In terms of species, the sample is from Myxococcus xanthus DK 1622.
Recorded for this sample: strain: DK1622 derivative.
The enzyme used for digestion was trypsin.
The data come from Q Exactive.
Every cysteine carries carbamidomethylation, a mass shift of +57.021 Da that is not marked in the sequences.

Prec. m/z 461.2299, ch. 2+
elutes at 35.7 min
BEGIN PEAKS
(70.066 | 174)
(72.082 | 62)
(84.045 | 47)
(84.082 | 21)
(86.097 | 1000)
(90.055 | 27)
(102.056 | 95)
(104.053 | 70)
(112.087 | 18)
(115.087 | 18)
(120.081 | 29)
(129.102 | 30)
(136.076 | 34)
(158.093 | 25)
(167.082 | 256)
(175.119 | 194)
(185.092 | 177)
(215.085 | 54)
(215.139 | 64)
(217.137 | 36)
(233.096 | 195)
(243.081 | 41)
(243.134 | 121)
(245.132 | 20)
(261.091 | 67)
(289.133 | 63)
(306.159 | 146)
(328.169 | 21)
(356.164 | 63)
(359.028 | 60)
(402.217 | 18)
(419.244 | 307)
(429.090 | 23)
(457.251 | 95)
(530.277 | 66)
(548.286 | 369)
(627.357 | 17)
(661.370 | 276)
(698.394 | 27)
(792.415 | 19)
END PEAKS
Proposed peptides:
* EMLEIMR - 50%
* EMLELMR - 50%
The sequence fits with Ile and with Leu.
Measured neutral mass: 920.445 Da
Labelled peaks under the best match: imm E-H2O at 84.045 | imm L/I at 86.097 | a(1) at 102.056 | imm M at 104.053 | imm R-NH3 at 112.087 | y(1)-NH3 at 158.093 | y(1) at 175.119 | int(LE-CO) at 215.139 | int(ML-CO) at 217.137 | a(2) at 233.096 | b(2)-H2O at 243.081 | int(LE) at 243.134 | int(ML) at 245.132 | b(2) at 261.091 | y(2)-NH3 at 289.133 | y(2) at 306.159 | b(3)-H2O at 356.164 | y(3)-NH3 at 402.217 | y(3) at 419.244 | y(4)-H2O at 530.277 | y(4) at 548.286 | y(5) at 661.370 | y(6) at 792.415